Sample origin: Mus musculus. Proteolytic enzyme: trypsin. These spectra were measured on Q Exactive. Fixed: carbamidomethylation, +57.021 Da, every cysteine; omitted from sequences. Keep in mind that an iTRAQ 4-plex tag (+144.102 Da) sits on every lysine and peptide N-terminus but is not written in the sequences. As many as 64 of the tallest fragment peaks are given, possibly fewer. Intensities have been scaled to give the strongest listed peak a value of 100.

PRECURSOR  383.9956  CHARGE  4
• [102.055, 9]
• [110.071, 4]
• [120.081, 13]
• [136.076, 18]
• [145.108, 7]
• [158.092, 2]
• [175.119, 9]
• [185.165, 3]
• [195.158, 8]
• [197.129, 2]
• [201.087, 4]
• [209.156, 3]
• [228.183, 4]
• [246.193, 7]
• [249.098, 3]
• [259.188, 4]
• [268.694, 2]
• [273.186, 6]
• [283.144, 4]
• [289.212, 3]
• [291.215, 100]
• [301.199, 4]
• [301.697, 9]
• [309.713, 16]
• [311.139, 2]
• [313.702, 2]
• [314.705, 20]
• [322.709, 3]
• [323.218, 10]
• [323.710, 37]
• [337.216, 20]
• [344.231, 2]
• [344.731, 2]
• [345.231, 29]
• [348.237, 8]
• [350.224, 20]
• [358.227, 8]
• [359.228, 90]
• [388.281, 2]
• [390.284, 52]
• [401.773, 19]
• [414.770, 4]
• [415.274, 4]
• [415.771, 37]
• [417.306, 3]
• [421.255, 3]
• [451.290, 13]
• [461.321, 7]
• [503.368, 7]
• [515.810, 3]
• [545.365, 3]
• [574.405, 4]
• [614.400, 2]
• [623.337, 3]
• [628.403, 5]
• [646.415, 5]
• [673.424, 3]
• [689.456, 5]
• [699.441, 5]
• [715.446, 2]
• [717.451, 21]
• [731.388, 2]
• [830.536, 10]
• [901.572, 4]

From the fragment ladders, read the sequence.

The precursor ion (m/z 383.9956, charge 4+) has a neutral mass of 1531.953 Da.

y series, read from the C-terminus, beginning at water plus a proton (19.018):
y1 291.215: +272.197 = K(+144.10)
y2 390.284: +99.069 = V
y3 503.368: +113.084 = L/I
From the end of the y ladder to the whole peptide (MH+): 1029.59 = an unresolved gap

b series, read from the N-terminus, beginning at a proton (1.007):
b1 417.306: +416.299 = K(+144.10) with the terminal +144.10
b2 545.365: +128.059 = Q
b3 646.415: +101.050 = T
b4 717.451: +71.036 = A
b5 830.536: +113.085 = L/I
b6 901.572: +71.036 = A

From b 901.572, y 503.368 and the neutral mass: 129.03 = E

The sequence assigned to this spectrum is KQTALAELVK, and its computed mass is 1531.966 Da. The ladders do not distinguish L from I.

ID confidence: highly likely, 90%
Peak labels: imm. E 102.055; intact tag 145.108; int. AE 201.087; b1 2+ 209.156; b2 2+ 273.186; y1 291.215; b3-H2O 2+ 314.705; b3 2+ 323.710; b4-H2O 2+ 350.224; b4 2+ 359.228; y2 390.284; b5 2+ 415.771; b1 417.306; b6 2+ 451.290; y3 503.368; b7 2+ 515.810; b2 545.365; y4-H2O 614.400; b3-H2O 628.403; b3 646.415; a4 689.456; b4-H2O 699.441; b4 717.451; b5 830.536; b6 901.572